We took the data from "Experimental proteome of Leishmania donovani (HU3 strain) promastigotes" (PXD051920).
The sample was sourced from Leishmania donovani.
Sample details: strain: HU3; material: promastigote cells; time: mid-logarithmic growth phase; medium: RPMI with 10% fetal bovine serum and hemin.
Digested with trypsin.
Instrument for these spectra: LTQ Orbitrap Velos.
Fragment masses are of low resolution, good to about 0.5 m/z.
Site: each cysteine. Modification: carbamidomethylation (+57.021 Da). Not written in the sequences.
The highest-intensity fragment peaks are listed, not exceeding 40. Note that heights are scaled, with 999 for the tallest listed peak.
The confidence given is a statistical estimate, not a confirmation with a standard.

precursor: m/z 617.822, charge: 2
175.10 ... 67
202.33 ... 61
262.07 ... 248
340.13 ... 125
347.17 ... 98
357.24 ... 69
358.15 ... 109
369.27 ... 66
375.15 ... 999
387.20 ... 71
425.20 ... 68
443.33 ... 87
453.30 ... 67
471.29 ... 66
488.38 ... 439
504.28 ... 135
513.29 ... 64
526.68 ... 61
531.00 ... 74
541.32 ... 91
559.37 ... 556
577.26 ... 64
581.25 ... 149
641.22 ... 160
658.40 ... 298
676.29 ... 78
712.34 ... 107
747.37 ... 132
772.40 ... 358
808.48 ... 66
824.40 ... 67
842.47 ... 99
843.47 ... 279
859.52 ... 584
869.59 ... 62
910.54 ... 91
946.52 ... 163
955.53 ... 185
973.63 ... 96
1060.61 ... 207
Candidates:
#1 SSNSSNVAILDK (99%)
Chemical formula: C50H87N15O21
Theoretical neutral mass: 1233.6201 Da
Matched intensity: 78%
Backbone bonds with an ion: 9 of 11
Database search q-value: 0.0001
Order not fixed by the main ion series: D11-K12
Labelled peaks:
262.07  y2
375.15  y3
488.38  y4
559.37  y5
658.40  y6
772.40  y7
387.20  y7^2
859.52  y8
946.52  y9
1060.61  y10
531.00  y10^2
175.10  b2
577.26  b6
676.29  b7
747.37  b8
973.63  b10
357.24  y3-H2O
471.29  y4-NH3
541.32  y5-H2O
358.15  b4-H2O
843.47  b9-NH3
955.53  b10-H2O
842.47  y8-NH3 or b9-H2O